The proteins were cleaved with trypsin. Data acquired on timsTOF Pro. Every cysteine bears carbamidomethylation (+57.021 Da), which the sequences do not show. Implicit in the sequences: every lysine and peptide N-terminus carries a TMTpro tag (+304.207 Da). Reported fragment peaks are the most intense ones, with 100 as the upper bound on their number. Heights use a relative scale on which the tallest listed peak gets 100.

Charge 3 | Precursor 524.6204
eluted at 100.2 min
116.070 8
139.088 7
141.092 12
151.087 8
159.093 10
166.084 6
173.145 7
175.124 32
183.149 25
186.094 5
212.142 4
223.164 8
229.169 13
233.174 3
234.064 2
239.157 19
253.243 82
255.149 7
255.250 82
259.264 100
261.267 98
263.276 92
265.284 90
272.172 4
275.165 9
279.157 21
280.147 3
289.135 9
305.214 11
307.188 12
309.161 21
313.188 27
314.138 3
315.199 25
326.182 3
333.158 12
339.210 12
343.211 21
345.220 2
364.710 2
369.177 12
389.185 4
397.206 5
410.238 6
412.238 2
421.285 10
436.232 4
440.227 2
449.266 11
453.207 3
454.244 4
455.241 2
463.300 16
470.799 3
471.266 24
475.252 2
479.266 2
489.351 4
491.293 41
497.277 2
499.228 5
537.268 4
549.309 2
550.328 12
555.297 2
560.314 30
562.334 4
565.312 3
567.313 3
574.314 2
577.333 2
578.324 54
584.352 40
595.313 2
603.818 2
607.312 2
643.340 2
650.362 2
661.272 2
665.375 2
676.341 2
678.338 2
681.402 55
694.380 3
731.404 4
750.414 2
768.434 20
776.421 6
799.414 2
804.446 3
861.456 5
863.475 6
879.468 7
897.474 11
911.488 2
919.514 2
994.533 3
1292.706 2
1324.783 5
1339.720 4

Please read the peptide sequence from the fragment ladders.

Neutral mass 1570.839 Da (precursor m/z 524.6204, 3+).

y ladder as read from the C-terminus, with water plus a proton (19.018) as the base:
y2 272.172: +253.154 = a mass that would fit P + R
y3 343.211: +71.039 = A
y4 471.266: +128.055 = Q
y5 584.352: +113.086 = L/I
y6 681.402: +97.050 = P
y7 768.434: +87.032 = S
y8 897.474: +129.040 = E
y9 994.533: +97.059 = P
From the final y ion to the full peptide (MH+): 577.31 = a mass that would fit C(+57.02) + L/I, or S + W, after taking off the terminal +304.21

b-ion series, N-terminus onward, starting at 1.007 (a proton):
b1 491.293: +490.286 = W with the terminal +304.21
b2 578.324: +87.031 = S

Combined: WSPESPLQA<253.154>. These steps give only the mass of each gap. Mass does not tell L from I, so L stands for either.

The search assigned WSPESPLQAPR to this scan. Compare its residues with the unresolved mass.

The gap of 253.154 is PR, calculated 253.154.
Calculated mass 1570.843 Da; observed 1570.839 Da.

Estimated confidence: 99%
Annotated peaks:
- 681.402: y6
- 578.324: b2
- 491.293: b1
- 584.352: y5
- 560.314: b2-H2O
- 313.188: LQA internal
- 471.266: y4
- 343.211: y3
- 768.434: y7
- 463.300: a1
- 550.328: a2
- 897.474: y8
- 305.214: tag ion
- 159.093: immonium W
- 255.149: y2-NH3
- 879.468: y8-H2O
- 410.238: PLQA internal
- 454.244: y4-NH3
- 272.172: y2
- 326.182: y3-NH3
- 994.533: y9
- 750.414: y7-H2O